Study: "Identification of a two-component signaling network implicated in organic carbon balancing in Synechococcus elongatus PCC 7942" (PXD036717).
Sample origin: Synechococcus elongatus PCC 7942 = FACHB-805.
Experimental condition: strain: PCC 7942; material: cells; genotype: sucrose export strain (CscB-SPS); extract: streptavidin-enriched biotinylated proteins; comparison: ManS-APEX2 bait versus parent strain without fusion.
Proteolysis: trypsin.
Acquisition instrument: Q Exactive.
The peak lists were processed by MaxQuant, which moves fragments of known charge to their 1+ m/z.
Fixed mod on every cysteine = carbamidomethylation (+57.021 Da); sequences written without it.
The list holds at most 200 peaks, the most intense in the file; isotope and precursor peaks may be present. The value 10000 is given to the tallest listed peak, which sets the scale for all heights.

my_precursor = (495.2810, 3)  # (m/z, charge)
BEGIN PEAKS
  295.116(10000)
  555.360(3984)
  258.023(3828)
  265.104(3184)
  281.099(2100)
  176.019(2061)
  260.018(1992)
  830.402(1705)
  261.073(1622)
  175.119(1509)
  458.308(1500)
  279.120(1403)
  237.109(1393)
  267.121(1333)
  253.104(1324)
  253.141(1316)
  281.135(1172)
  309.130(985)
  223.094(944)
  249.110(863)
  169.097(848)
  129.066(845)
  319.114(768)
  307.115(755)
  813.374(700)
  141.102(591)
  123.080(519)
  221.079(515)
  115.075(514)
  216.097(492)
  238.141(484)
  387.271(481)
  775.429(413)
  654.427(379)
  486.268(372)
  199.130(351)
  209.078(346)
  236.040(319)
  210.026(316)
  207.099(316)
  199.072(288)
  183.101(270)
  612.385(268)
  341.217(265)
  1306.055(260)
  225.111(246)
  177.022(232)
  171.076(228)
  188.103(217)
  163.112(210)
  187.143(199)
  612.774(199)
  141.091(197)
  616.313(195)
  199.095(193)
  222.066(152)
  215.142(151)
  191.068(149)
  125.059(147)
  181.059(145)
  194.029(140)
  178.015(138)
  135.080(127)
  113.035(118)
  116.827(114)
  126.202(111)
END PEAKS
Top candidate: TNETRLDVPAIVR
Chance of being right: 0.99
Mods: none; Elemental formula: C63H110N20O21; Calculated mass: 1482.8154 Da; Intensity explained: 19%; Cleavages seen: 6 of 12; Protein's organism: Synechococcus elongatus; Precursor neutral mass: 1482.821 Da; Stretches of unproven order: T1-N2, E3-D7, I11-V12
Peak assignments:
175.119	y1
188.103	a2
199.072	b2-NH3
216.097	b2
387.271	y3
458.308	y4
555.360	y5
654.427	y6
813.374	b7-NH3
830.402	b7